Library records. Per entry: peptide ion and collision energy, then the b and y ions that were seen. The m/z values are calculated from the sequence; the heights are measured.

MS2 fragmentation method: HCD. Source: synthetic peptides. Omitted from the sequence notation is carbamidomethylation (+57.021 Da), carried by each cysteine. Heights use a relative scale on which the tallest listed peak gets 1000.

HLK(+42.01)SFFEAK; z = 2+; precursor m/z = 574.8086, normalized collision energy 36
<peaks>
(147.113,710) = y1
(218.150,960) = y2
(251.150,1000) = b2
(347.193,190) = y3
(421.256,300) = b3
(494.261,210) = y4
(506.279,20) = y8++
(508.288,310) = b4
(641.329,110) = y5
(655.356,580) = b5
(728.361,300) = y6
(802.425,460) = b6
(898.467,550) = y7
(931.467,350) = b7
(1002.504,60) = b8
(1011.551,310) = y8
</peaks>

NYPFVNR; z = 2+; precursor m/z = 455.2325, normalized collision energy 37
<peaks>
(175.119,170) = y1
(278.114,20) = b2
(289.162,60) = y2
(316.679,110) = y5++
(388.230,240) = y3
(535.299,490) = y4
(632.352,1000) = y5
</peaks>

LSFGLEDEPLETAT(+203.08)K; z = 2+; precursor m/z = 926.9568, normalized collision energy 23
<peaks>
(147.113,140) = y1
(201.123,190) = b2
(348.192,100) = b3
(405.213,810) = b4
(451.240,110) = y2
(518.297,990) = b5
(522.277,120) = y3
(623.325,420) = y4
(647.340,680) = b6
(752.367,110) = y5
(762.367,500) = b7
(826.899,340) = y13++
(870.415,50) = y14++
(891.409,890) = b8
(962.504,1000) = y7
(1091.547,320) = y8
(1101.546,210) = b10
(1206.574,760) = y9
(1230.589,380) = b11
(1331.637,170) = b12
(1335.616,810) = y10
(1402.674,130) = b13
(1448.700,160) = y11
(1505.722,320) = y12
</peaks>

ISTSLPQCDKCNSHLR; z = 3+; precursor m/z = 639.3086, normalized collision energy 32
<peaks>
(175.119,50) = y1
(201.123,80) = b2
(288.203,20) = y2
(389.203,20) = b4
(425.262,20) = y3
(512.294,20) = y4
(595.264,50) = y9++
(626.337,30) = y5
(659.293,40) = y10++
(707.819,1000) = y11++
(764.361,100) = y12++
(786.368,60) = y6
(807.877,80) = y13++
(858.401,150) = y14++
(901.917,210) = y15++
(914.463,50) = y7
(1029.489,30) = y8
(1189.520,60) = y9
(1317.579,20) = y10
(1414.631,80) = y11
</peaks>

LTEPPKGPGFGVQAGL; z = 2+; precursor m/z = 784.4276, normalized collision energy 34
<peaks>
(132.102,574) = y1
(189.123,1000) = y2
(215.139,590) = b2
(260.160,295) = y3
(344.182,98) = b3
(388.219,213) = y4
(410.732,16) = b8++
(441.234,66) = b4
(538.287,66) = b5
(541.287,115) = b11++
(564.314,33) = y12++
(590.822,66) = b12++
(612.840,361) = y13++
(654.851,33) = b13++
(666.382,33) = b6
(690.370,49) = b14++
(723.404,164) = b7
(820.456,16) = b8
(845.452,98) = y9
(877.478,33) = b9
(902.473,98) = y10
(1024.546,66) = b10
(1030.568,66) = y11
(1081.568,443) = b11
(1127.621,180) = y12
(1180.636,394) = b12
(1224.674,426) = y13
(1308.695,82) = b13
(1353.716,16) = y14
</peaks>

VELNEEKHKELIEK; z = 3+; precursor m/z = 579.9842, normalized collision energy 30
<peaks>
(147.113,70) = y1
(229.118,290) = b2
(276.155,80) = y2
(342.202,20) = b3
(389.239,30) = y3
(448.764,10) = y7++
(502.324,20) = y4
(631.366,30) = y5
(675.357,10) = b11++
(698.875,260) = y11++
(731.899,20) = b12++
(755.417,1000) = y12++
(759.461,40) = y6
(796.420,20) = b13++
(819.938,460) = y13++
(896.520,50) = y7
</peaks>